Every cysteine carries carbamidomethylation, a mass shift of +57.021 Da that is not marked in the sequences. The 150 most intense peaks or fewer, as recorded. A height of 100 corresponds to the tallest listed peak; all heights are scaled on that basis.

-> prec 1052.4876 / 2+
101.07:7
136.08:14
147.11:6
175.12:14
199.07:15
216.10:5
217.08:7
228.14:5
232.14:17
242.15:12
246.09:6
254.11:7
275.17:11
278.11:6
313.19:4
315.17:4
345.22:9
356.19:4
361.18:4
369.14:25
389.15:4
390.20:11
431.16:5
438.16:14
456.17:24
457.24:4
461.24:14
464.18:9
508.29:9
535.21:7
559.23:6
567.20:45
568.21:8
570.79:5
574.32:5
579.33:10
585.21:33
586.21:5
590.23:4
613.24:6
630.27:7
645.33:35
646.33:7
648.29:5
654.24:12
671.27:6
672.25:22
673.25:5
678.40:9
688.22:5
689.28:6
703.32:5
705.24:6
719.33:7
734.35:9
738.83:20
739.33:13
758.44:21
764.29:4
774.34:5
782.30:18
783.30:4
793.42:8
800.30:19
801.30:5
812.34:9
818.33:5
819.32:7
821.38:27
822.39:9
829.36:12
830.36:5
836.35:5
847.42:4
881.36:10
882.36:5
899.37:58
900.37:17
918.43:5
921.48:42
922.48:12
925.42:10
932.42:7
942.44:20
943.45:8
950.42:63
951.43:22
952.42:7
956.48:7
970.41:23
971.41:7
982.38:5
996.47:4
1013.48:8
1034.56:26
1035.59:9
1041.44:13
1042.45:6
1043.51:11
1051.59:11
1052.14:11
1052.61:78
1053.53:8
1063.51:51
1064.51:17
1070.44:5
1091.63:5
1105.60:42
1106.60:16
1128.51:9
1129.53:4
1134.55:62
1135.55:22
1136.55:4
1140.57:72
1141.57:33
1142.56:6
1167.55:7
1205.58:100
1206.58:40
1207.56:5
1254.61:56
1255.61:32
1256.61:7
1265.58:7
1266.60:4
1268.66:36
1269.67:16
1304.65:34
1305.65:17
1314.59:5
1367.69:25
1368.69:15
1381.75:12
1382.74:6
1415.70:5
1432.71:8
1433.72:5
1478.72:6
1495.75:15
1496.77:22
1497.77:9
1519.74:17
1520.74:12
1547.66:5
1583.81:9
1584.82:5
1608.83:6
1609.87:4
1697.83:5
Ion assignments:
immonium Q: 101.07
y1: 147.11
internal SE-H2O: 199.07
internal SQ: 216.10
internal SE: 217.08
internal QV: 228.14
internal VAA: 242.15
b3: 254.11
y3: 275.17
internal SQV: 315.17
b4: 369.14
y4: 390.20
b5-H2O: 438.16
b5: 456.17
y5: 461.24
b6-H2O: 567.20
b6-H2O iso1: 568.21
y6: 574.32
b6: 585.21
b6 iso1: 586.21
b7-H2O: 654.24
b7: 672.25
b7 iso1: 673.25
y7: 734.35
b8-H2O: 782.30
b8-H2O iso1: 783.30
b8: 800.30
b8 iso1: 801.30
y8: 821.38
y8 iso1: 822.39
b9-H2O: 881.36
b9-H2O iso1: 882.36
b9: 899.37
b9 iso1: 900.37
y9-H2O: 932.42
y9: 950.42
y9 iso1: 951.43
b10: 970.41
b10 iso1: 971.41
b11: 1041.44
b11 iso1: 1042.45
y10: 1063.51
y10 iso1: 1064.51
y11: 1134.55
y11 iso1: 1135.55
y11 iso2: 1136.55
y12: 1205.58
y12 iso1: 1206.58
y13: 1304.65
y13 iso1: 1305.65
y14: 1432.71
y14 iso1: 1433.72
y15: 1519.74
y15 iso1: 1520.74
Likeliest peptide: VD[Dehydrated]GDSESQVAAIESCIADGAK (0.70) / VDGD[Dehydrated]SESQVAAIESCIADGAK (0.15)
Too few site-determining ions to place the modification firmly.
Precursor neutral mass: 2102.961 Da

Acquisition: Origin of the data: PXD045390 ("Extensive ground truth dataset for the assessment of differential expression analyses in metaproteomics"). Enzymatic digestion was performed using trypsin. For these measurements the instrument was Orbitrap Exploris 480 and fragmentation was done by HCD.